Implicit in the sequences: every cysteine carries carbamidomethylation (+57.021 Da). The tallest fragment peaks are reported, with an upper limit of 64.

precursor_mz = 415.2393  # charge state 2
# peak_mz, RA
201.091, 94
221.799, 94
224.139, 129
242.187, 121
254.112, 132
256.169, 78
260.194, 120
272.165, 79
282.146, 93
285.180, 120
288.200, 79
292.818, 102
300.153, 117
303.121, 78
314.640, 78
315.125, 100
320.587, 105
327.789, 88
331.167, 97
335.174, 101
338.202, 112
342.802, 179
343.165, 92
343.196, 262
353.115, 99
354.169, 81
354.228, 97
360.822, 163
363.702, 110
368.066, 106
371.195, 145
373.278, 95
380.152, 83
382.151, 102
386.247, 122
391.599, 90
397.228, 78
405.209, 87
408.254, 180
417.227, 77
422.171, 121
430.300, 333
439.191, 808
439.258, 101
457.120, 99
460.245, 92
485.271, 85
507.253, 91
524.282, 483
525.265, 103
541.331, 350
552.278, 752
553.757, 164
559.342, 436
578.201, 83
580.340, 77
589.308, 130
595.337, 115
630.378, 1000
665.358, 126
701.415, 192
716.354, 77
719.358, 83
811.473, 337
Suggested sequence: QAAEGIIK, probability 50%; alternatively QAAEGILK, probability 50%
Mass alone cannot separate the I and L versions.
Neutral mass: 828.464 Da
Assigned peaks, assuming the first: 630.38: y6+ | 439.19: b5-H2O+ | 552.28: b6-H2O+ | 559.34: y5+ | 541.33: y5-H2O+ | 430.30: y4+ | 701.42: y7+ | 254.11: b3-NH3+ | 665.36: b7-H2O+ | 242.19: y2-H2O+ | 260.19: y2+ | 300.15: int(EGI) | 373.28: y3+

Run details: The sample material stems from Bos taurus. Sample conditions: material: pool of 4 embryos; time: 4-6 cell stage. The digest was prepared with trypsin. For these measurements the instrument was timsTOF.